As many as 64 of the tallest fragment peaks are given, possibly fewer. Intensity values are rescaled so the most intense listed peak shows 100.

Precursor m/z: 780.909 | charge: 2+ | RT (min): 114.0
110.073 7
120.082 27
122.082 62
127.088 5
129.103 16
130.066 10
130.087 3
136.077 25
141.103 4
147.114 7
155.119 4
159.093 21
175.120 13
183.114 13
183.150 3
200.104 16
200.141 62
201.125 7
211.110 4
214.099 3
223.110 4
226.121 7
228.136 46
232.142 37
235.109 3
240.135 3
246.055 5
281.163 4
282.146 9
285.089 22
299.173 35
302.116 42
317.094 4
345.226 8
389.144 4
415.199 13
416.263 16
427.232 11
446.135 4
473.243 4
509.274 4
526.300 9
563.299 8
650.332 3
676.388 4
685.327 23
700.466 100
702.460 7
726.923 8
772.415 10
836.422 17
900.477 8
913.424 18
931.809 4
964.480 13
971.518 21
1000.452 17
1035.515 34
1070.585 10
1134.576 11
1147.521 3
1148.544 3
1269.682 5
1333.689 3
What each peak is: 175.120: y1, 232.142: y2, 345.226: y3, 416.263: y4, 563.299: y5, 676.388: y6, 836.422: y7, 964.480: y8, 1035.515: y9, 1134.576: y10, 1333.689: y12, 228.136: b2, 299.173: b3, 427.232: b4, 526.300: b5, 772.415: y7-CH4SO, 900.477: y8-CH4SO, 971.518: y9-CH4SO, 1070.585: y10-CH4SO, 1269.682: y12-CH4SO, 211.110: b2-NH3, 281.163: b3-H2O, 282.146: b3-NH3, 509.274: b5-NH3, 200.141: a2
Suggested sequence: NIAQVAQC[Carbamidomethyl]LM[Oxidation]AIGR (confident)
Matched intensity: 43%
Cleavages seen: 12 of 13
Residues whose order the peaks leave open: N1-I2

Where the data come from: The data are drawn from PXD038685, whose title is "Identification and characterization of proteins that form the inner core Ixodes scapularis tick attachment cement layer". Species in the dataset: Ixodes scapularis and Oryctolagus cuniculus. Laser-captured cement from skin cryosections extracted in urea buffer, reduced (TCEP), alkylated (iodoacetamide), trypsin-digested in solution; nanoflow reversed-phase C18 LC-MS/MS on Easy NanoLC II with Q Exactive, searched against tick and rabbit proteins. The sample: extract: urea protein extract, trypsin digest. The digest was prepared with trypsin. The spectra were recorded on Q Exactive HF.